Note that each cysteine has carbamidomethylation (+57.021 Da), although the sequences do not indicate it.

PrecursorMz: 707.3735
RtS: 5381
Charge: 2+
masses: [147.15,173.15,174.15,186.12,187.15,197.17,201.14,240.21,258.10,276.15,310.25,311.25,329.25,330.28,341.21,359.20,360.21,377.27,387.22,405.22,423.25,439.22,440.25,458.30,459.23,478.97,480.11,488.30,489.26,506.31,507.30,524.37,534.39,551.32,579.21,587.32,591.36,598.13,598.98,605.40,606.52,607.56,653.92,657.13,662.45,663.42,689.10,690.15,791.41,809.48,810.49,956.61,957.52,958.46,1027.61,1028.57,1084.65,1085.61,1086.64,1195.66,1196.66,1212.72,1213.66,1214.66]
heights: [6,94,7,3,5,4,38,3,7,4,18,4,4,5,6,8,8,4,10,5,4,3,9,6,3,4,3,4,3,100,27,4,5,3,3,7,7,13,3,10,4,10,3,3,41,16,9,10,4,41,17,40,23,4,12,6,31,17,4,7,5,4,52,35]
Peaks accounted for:
147.15	y1 +K
310.25	y2 +Y
506.31	y4 +PV
605.40	y5 +V
662.45	y6 +G
809.48	y7 +F
956.61	y8 +F
478.97	y8++
1027.61	y9 +A
1084.65	y10 +G
1213.66	y11 +Q[Deamidated]
607.56	y11++
201.14	b2 +TV
330.28	b3 +Q[Deamidated]
387.22	b4 +G
458.30	b5 +A
488.30	y4-H2O
1195.66	y11-H2O
440.25	b5-H2O
791.41	b8-H2O
173.15	a2
359.20	a4
507.30	y4 iso1
606.52	y5 iso1
663.42	y6 iso1
810.49	y7 iso1
957.52	y8 iso1
1028.57	y9 iso1
1085.61	y10 iso1
1214.66	y11 iso1
Candidate: TVQ[Deamidated]GAFFGVPVYK
Probability correct: 95%
Elemental formula: C69H100N14O18; Calculated monoisotopic mass: 1412.7340 Da; Error: -1.1 ppm; Bond coverage: 10 of 12; Order not shown by the fragments: T1-V2, P10-V11

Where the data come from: Sample details: material: plasma extracellular vesicles. Digestion: trypsin. MS2 spectra: HCD, acquired on Orbitrap Fusion Lumos. Fragment tolerance: 0.5 m/z.